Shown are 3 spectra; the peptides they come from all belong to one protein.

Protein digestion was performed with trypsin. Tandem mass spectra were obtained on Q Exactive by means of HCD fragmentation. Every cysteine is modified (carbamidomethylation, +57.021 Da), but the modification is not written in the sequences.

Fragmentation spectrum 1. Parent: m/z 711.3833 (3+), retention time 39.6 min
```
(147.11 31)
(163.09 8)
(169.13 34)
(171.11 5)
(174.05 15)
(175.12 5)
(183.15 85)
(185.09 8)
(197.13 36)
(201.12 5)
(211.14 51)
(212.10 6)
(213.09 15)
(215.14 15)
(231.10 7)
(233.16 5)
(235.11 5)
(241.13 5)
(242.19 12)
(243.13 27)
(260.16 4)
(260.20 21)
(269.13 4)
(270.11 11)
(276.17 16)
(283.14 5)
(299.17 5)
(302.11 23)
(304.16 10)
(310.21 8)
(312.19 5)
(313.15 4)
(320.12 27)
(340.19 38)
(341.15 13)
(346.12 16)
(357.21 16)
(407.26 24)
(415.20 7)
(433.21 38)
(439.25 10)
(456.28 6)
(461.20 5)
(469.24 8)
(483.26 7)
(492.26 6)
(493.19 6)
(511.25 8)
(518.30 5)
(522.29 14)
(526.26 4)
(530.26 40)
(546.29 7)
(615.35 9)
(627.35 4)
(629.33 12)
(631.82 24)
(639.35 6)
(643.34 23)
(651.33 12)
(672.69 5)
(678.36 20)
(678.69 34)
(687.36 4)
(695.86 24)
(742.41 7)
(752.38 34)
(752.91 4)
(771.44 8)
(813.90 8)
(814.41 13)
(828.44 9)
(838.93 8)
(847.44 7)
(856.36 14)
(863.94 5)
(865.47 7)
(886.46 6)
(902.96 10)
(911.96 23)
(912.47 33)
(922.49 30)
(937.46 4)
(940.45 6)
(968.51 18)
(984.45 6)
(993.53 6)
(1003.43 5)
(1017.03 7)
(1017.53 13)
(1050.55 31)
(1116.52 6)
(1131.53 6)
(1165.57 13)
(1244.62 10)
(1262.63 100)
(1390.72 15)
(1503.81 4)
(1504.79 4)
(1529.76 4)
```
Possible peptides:
1. VPLEW(kyn)IKPDGAGLTEDFIK - probable
Peak identities:
147.11 → y1
260.20 → y2
407.26 → y3
522.29 → y4
651.33 → y5
752.38 → y6
865.47 → y7
922.49 → y8
993.53 → y9
1050.55 → y10
1165.57 → y11
1262.63 → y12
631.82 → y12²⁺
1390.72 → y13
695.86 → y13²⁺
1503.81 → y14
847.44 → y15²⁺
911.96 → y16²⁺
968.51 → y17²⁺
1017.03 → y18²⁺
678.36 → y18³⁺
197.13 → b2
310.21 → b3
439.25 → b4
629.33 → b5
742.41 → b6
242.19 → y2-H2O
1244.62 → y12-H2O
838.93 → y15-NH3²⁺
902.96 → y16-H2O²⁺
169.13 → a2
270.11 → int. PDG
299.17 → int. GAGL
340.19 → int. PLE
341.15 → int. PDGA
346.12 → int. TED
415.20 → int. LEW(kyn)-H2O
433.21 → int. LEW(kyn)
493.19 → int. TEDF
511.25 → int. PDGAGL
530.26 → int. PLEW(kyn)
546.29 → int. LEW(kyn)I
643.34 → int. PLEW(kyn)I
771.44 → int. PLEW(kyn)IK
678.69 → y18³⁺ M+1
912.47 → y16²⁺ M+1
1017.53 → y18²⁺ M+1

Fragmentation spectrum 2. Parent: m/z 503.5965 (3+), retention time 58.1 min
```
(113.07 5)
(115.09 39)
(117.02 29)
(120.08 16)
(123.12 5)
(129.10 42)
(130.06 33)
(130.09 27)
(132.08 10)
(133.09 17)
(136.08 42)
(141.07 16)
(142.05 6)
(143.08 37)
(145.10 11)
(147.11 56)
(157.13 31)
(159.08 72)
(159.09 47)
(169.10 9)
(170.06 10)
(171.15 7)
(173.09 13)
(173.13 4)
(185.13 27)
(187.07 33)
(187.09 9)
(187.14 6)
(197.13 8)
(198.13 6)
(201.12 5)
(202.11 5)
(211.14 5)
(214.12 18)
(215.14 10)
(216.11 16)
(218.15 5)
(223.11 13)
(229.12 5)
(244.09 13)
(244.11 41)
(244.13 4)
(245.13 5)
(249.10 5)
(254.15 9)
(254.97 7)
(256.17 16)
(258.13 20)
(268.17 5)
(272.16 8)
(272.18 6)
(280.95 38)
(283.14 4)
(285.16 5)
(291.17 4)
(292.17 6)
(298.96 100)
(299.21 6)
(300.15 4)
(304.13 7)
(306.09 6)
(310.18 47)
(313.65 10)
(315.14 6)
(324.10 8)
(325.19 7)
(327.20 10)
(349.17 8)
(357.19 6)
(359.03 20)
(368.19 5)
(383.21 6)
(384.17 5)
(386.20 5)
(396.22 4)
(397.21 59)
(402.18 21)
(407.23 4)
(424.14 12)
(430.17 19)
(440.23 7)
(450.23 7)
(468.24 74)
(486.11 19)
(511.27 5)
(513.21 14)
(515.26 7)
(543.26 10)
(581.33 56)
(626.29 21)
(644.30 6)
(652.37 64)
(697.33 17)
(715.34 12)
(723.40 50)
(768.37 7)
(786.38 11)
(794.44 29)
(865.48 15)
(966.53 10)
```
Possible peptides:
1. N(deam)AGWLTAAAALASYK - secure
Peak identities:
147.11 → y1
310.18 → y2
397.21 → y3
468.24 → y4
581.33 → y5
291.17 → y5²⁺
652.37 → y6
723.40 → y7
794.44 → y8
865.48 → y9
966.53 → y10
187.07 → b2
244.09 → b3
430.17 → b4
543.26 → b5
644.30 → b6
715.34 → b7
786.38 → b8
129.10 → y1-H2O
130.09 → y1-NH3
292.17 → y2-H2O
450.23 → y4-H2O
626.29 → b6-H2O
697.33 → b7-H2O
768.37 → b8-H2O
159.08 → a2
402.18 → a4
515.26 → a5
115.09 → int. AA-CO
143.08 → int. AA
145.10 → int. TA-CO
157.13 → int. AL-CO
173.09 → int. TA
185.13 → int. AL
187.14 → int. LT-CO
197.13 → int. LT-H2O
214.12 → int. AAA
215.14 → int. LT
216.11 → int. GW-CO
244.11 → int. GW
244.13 → int. TAA
254.15 → int. LAS-H2O
256.17 → int. AAL
272.16 → int. LAS
285.16 → int. AAAA
315.14 → int. AGW
327.20 → int. AAAL
357.19 → int. GWL
136.08 → imm. Y
159.09 → imm. W

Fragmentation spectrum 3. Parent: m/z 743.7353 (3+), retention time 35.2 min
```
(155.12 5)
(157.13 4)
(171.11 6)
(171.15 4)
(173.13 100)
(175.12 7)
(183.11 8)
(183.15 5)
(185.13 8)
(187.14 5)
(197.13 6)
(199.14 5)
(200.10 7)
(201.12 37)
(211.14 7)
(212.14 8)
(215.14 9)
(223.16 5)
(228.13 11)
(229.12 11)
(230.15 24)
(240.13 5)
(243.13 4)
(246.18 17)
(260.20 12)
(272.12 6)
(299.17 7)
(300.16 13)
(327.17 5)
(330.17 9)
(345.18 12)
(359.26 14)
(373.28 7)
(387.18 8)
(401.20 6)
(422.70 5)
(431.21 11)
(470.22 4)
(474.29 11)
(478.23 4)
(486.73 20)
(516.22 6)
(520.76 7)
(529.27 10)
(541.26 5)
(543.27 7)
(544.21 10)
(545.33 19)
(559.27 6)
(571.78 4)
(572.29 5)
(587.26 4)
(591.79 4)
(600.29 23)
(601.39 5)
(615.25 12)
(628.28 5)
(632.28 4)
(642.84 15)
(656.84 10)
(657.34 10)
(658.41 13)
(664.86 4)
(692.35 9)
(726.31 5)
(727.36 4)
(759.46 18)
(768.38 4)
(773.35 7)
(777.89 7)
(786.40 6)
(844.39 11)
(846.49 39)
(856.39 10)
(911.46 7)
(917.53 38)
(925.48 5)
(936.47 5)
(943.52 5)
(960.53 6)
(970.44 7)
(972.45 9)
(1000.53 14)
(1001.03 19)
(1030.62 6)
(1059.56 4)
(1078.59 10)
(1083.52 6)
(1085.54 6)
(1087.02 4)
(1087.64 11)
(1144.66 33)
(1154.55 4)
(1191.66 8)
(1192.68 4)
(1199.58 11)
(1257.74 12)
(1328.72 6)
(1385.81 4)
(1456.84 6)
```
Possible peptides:
1. TKDSFGHAQLGGLASTLAN(deam)IVK - secure
Peak identities:
246.18 → y2
359.26 → y3
474.29 → y4
545.33 → y5
658.41 → y6
759.46 → y7
846.49 → y8
917.53 → y9
1030.62 → y10
1087.64 → y11
1144.66 → y12
1257.74 → y13
1385.81 → y14
1456.84 → y15
1000.53 → y20²⁺
230.15 → b2
345.18 → b3
773.35 → b7
387.18 → b7²⁺
844.39 → b8
422.70 → b8²⁺
972.45 → b9
486.73 → b9²⁺
1085.54 → b10
543.27 → b10²⁺
571.78 → b11²⁺
1199.58 → b12
600.29 → b12²⁺
656.84 → b13²⁺
692.35 → b14²⁺
786.40 → b16²⁺
212.14 → b2-H2O
327.17 → b3-H2O
591.79 → b12-NH3²⁺
157.13 → int. LA-CO
171.11 → int. LG
185.13 → int. LA
187.14 → int. TL-CO
197.13 → int. TL-H2O
200.10 → int. AQ
201.12 → int. N(deam)I-CO
215.14 → int. TL
228.13 → int. LGG
229.12 → int. N(deam)I
299.17 → int. QLG
300.16 → int. LAN(deam)
401.20 → int. TLAN(deam)
478.23 → int. KDSF
572.29 → b11²⁺ M+1
657.34 → b13²⁺ M+1
1001.03 → y20²⁺ M+1

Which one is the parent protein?
Pyrophosphate--fructose 6-phosphate 1-phosphotransferase (pfp, A3DCA6, Acetivibrio thermocellus).

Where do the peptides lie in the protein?
NAGWLTAAAALASYK (192-206), TKDSFGHAQLGGLASTLANIVK (265-286), VPLEWIKPDGAGLTEDFIK (366-384).

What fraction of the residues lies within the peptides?
Covered residues: 56/415 (13%).